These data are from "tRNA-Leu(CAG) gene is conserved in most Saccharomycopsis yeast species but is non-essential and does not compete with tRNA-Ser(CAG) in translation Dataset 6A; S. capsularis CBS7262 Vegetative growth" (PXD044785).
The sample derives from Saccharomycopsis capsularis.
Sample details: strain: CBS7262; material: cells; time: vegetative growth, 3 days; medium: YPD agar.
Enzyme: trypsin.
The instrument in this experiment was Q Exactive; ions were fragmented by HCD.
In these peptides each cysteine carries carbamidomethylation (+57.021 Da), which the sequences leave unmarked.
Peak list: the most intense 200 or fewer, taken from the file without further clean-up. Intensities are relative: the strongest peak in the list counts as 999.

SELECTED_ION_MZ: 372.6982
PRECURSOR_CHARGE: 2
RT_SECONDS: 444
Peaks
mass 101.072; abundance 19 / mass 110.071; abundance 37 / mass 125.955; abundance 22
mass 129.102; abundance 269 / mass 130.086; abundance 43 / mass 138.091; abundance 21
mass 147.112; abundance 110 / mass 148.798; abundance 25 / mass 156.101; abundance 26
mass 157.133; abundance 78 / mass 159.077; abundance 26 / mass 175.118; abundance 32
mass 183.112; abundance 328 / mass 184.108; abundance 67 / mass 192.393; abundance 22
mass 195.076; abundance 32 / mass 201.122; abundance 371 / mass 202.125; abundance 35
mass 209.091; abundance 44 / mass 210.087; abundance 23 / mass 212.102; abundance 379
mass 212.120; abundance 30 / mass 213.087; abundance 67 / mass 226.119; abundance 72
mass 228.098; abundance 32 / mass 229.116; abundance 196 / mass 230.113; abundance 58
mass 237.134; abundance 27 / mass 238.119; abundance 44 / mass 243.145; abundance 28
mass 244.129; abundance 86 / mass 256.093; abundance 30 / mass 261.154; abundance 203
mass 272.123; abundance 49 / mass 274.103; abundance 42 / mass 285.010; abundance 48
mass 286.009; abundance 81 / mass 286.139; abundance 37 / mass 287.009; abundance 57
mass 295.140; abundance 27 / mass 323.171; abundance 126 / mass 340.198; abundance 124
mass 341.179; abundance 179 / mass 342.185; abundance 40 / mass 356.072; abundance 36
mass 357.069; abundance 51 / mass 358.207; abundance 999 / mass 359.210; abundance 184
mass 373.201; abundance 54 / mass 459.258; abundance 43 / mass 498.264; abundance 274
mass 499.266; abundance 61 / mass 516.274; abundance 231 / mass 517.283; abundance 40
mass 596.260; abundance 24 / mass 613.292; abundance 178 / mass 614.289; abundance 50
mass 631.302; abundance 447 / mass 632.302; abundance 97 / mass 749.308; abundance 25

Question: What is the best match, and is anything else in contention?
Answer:
#1 LDGTPNK (confidence 0.99)

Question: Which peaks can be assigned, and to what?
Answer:
* 147.112 = y1
* 261.154 = y2
* 358.207 = y3
* 459.258 = y4
* 516.274 = y5
* 631.302 = y6
* 229.116 = b2
* 286.139 = b3
* 129.102 = y1-H2O
* 130.086 = y1-NH3
* 243.145 = y2-H2O
* 244.129 = y2-NH3
* 340.198 = y3-H2O
* 341.179 = y3-NH3
* 498.264 = y5-H2O
* 613.292 = y6-H2O
* 201.122 = a2
* 159.077 = internal-GT
* 184.108 = internal-PN-CO
* 212.102 = internal-PN
* 256.093 = internal-DGT-H2O
* 274.103 = internal-DGT
* 202.125 = a2 M+1
* 342.185 = y3-NH3 M+1
* 359.210 = y3 M+1
* 499.266 = y5-H2O M+1
* 517.283 = y5 M+1
* 632.302 = y6 M+1